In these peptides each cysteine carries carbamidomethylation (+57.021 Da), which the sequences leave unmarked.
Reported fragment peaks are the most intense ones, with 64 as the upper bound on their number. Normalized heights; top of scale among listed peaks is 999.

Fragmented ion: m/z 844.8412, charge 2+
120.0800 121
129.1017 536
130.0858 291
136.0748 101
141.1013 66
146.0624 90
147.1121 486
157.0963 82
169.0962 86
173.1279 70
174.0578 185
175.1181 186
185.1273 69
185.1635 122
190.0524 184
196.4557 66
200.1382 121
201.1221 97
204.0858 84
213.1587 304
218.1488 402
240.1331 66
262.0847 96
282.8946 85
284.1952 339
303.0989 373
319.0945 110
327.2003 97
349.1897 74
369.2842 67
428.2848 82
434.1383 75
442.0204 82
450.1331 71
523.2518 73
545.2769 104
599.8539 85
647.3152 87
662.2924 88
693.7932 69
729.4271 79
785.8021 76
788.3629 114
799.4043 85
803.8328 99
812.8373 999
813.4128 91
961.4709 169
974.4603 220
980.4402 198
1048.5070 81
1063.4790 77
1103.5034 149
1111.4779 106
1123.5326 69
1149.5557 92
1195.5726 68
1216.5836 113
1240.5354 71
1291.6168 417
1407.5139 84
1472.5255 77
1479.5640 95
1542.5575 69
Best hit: [+42.0106]-MEM[+15.9949]QMGERDSSMAK (tentative); [+42.0106]-MEMQM[+15.9949]GERDSSMAK (speculative)
These differ only in where the modification sits.
Protein match: Junction plakoglobin a (JUP, A0A671TTF4); Species: Sparus aurata; Precursor neutral mass: 1687.668 Da
Peak annotations (first sequence):
812.8373	parent-CH4SO 2+
129.1017	y1-H2O
147.1121	y1
218.1488	y2
303.0989	b2
130.0858	y1-NH3
980.4402	y9
174.0578	b1
200.1382	y2-H2O
1111.4779	y10
201.1221	y2-NH3
146.0624	a1
349.1897	y3
523.2518	y5
450.1331	b3
1542.5575	b13
693.7932	y12 2+
Likely also present: LVNM[+15.9949]LESVQDNQQR/2 at m/z 845.41, with y1 175.1181, b2 213.1587, b3 327.2003, y4 545.2769, y6 788.3629, y8 974.4603, y9 1103.5034, y10 1216.5836

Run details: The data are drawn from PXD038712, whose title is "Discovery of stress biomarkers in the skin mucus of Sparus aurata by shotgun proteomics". Source organism: Sparus aurata. Experimental condition: material: skin mucus; treatment: hypoxia. Enzyme used for proteolysis: trypsin. MS used: Q Exactive.